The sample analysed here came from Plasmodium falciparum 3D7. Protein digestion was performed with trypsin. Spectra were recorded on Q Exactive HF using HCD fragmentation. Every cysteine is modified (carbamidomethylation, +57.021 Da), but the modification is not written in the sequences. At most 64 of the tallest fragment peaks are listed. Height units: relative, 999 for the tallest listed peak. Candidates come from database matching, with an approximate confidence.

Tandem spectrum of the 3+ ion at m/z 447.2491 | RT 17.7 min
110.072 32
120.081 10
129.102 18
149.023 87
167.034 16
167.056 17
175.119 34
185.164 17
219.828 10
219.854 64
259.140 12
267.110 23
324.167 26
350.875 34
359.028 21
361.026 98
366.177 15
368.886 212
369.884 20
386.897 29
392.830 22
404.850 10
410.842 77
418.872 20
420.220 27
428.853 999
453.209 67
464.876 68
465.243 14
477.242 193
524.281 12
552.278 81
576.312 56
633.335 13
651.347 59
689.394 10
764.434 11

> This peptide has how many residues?
Number of residues: 13.

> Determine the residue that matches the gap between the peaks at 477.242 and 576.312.
The difference is 99.070, which corresponds to valine (V), residue mass 99.068.

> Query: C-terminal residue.
That is arginine (R).

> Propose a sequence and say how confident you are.
* SVHEVVLVGGSTR (almost certain)

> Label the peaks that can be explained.
imm H at 110.07, y1 at 175.12, y2-NH3 at 259.14, b3 at 324.17, VHE internal at 366.18, y4 at 420.22, b4 at 453.21, VHEV internal at 465.24, y5 at 477.24, a5 at 524.28, b5 at 552.28, y6 at 576.31, b6-H2O at 633.34, b6 at 651.35, y7 at 689.39, b7 at 764.43

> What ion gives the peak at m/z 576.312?
The identity of the m/z 576.312 peak is y6: the last 6 residues (VGGSTR), charge 1+.